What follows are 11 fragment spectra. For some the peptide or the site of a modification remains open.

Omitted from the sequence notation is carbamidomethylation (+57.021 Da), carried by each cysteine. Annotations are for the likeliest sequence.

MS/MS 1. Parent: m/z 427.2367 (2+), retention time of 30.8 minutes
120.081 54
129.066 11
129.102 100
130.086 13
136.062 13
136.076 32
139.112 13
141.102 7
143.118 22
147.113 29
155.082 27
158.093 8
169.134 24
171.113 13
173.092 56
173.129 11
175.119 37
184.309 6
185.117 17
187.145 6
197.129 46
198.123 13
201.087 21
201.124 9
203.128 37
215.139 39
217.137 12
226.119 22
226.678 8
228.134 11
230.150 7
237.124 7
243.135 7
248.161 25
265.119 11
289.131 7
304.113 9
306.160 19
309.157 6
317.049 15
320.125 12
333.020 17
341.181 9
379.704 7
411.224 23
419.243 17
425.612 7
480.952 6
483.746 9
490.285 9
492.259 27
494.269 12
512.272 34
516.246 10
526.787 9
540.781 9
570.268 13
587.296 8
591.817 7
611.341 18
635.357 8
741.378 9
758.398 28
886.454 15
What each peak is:
147.113 → y1
248.161 → y2
411.224 → y3
512.272 → y4
611.341 → y5
243.135 → b2
129.102 → y1-H2O
130.086 → y1-NH3
230.150 → y2-H2O
215.139 → a2
136.076 → imm. Y
Possible peptides:
* EIVTYTK	85%

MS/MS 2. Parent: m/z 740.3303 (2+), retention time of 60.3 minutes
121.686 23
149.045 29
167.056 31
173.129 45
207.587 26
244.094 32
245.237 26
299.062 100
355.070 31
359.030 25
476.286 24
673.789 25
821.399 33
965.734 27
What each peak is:
821.399 → y6
244.094 → b3
Possible peptides:
* ADGENTAFLCEPR	60%

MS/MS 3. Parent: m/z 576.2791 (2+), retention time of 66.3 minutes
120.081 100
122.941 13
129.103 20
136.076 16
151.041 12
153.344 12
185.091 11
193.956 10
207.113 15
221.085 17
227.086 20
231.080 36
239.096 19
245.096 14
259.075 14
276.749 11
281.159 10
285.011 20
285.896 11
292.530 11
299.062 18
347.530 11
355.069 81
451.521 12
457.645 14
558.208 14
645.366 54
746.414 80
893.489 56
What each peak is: no assignments
Possible peptides: unidentified

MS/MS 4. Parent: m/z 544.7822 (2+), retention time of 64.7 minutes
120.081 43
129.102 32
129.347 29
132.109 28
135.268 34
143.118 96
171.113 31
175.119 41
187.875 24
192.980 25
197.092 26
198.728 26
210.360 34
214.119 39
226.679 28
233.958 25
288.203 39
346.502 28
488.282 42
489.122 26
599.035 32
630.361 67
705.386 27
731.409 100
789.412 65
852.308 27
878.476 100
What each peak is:
175.119 → y1
288.203 → y2
488.282 → y4
789.412 → y7
171.113 → b2
143.118 → a2
Possible peptides:
* GLESDVAELR	85%

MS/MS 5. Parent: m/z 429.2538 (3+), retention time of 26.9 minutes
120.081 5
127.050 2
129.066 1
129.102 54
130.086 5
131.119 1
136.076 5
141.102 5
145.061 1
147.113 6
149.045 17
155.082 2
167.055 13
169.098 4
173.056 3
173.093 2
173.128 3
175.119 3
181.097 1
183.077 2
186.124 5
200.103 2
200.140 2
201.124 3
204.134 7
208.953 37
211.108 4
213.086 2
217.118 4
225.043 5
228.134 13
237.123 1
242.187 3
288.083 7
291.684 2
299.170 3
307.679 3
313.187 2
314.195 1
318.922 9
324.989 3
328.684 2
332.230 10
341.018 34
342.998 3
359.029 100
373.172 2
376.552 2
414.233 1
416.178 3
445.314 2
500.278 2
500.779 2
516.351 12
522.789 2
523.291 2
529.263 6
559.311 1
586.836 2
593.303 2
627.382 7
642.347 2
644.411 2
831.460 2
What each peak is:
147.113 → y1
644.411 → y5
200.140 → b2
642.347 → b6
129.102 → y1-H2O
130.086 → y1-NH3
242.187 → y2-H2O
627.382 → y5-NH3
314.195 → y5-NH3^2+
Possible peptides:
* KAALEEVERLK	25%

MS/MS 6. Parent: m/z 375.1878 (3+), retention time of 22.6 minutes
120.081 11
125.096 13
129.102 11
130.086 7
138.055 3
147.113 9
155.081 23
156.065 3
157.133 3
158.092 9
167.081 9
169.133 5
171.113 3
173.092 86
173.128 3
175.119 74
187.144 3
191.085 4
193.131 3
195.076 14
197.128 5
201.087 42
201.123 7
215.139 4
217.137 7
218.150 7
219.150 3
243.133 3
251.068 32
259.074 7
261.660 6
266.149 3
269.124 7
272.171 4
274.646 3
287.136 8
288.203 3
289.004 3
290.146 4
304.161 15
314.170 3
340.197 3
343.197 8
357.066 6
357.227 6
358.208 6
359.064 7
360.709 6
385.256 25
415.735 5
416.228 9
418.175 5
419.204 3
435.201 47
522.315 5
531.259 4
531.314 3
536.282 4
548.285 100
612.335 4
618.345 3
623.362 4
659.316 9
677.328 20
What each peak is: no assignments
Possible peptides: none found

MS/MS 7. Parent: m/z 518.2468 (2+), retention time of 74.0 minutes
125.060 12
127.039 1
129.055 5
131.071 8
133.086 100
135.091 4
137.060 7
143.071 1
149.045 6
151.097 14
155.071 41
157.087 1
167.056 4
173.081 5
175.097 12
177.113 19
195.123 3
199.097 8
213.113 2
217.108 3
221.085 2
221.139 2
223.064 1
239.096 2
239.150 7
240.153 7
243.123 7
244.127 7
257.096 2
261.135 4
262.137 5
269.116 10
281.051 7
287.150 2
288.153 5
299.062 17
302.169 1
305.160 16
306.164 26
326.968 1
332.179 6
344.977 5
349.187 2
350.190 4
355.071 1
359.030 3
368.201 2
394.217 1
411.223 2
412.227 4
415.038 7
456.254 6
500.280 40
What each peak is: no assignments
Possible peptides: no reliable match

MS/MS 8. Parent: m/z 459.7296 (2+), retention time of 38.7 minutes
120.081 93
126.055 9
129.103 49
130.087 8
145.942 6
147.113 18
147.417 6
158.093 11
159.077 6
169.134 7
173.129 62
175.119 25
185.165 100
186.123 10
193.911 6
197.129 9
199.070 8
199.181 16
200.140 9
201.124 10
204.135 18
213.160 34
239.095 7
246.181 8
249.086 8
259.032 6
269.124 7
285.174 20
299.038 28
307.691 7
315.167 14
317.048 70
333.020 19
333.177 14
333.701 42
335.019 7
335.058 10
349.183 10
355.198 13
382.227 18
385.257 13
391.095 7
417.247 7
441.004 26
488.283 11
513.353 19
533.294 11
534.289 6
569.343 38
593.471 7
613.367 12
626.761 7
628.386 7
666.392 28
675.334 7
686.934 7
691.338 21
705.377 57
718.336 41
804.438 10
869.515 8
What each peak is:
147.113 → y1
204.135 → y2
333.177 → y3
675.334 → y7
129.103 → y1-H2O
130.087 → y1-NH3
186.123 → y2-H2O
315.167 → y3-H2O
Possible peptides:
* KDPGSTEGK	75%

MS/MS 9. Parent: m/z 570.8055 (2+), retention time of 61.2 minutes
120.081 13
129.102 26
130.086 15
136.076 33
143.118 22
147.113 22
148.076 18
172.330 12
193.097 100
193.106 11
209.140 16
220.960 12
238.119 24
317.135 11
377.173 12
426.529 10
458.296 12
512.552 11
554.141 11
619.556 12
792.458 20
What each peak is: no assignments
Possible peptides: not identified

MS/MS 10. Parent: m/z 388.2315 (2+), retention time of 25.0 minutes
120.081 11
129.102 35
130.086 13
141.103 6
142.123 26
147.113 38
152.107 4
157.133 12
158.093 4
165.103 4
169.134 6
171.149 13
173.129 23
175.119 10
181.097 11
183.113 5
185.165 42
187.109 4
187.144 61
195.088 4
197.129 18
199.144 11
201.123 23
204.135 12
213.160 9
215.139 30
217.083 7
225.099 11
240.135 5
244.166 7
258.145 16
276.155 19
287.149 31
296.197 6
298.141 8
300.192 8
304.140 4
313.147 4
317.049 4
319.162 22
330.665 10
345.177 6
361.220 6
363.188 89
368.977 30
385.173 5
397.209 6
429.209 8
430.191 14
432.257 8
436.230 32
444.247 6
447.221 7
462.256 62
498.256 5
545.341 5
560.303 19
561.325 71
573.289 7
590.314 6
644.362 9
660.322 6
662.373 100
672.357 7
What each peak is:
147.113 → y1
276.155 → y2
363.188 → y3
462.256 → y4
561.325 → y5
662.373 → y6
215.139 → b2
129.102 → y1-H2O
130.086 → y1-NH3
258.145 → y2-H2O
345.177 → y3-H2O
444.247 → y4-H2O
644.362 → y6-H2O
197.129 → b2-H2O
296.197 → b3-H2O
187.144 → a2
171.149 → int(VV-CO)
173.129 → int(TV-CO)
183.113 → int(TV-H2O)
187.109 → int(VS)
199.144 → int(VV)
201.123 → int(TV)
217.083 → int(SE)
300.192 → int(TVV)
Possible peptides:
* ITVVSEK	98%

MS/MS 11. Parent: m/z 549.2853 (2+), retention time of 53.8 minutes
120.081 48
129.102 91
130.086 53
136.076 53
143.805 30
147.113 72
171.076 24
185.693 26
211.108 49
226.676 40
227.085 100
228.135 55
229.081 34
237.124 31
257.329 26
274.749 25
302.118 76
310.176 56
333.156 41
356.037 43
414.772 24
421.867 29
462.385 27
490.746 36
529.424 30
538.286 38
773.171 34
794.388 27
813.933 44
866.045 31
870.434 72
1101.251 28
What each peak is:
147.113 → y1
310.176 → y2
538.286 → y4
870.434 → y7
228.135 → b2
129.102 → y1-H2O
130.086 → y1-NH3
490.746 → y8-H2O^2+
211.108 → b2-NH3
333.156 → int(QGF)
120.081 → imm. F
136.076 → imm. Y
Possible peptides:
* VQGFQVEYK	85%

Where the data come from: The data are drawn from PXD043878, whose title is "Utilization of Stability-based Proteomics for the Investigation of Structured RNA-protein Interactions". Sample: Homo sapiens. Sample conditions: strain: LNCaP; material: nuclear lysate. Digestion was done with trypsin. The instrument in this experiment was Orbitrap Exploris 480; ions were fragmented by HCD.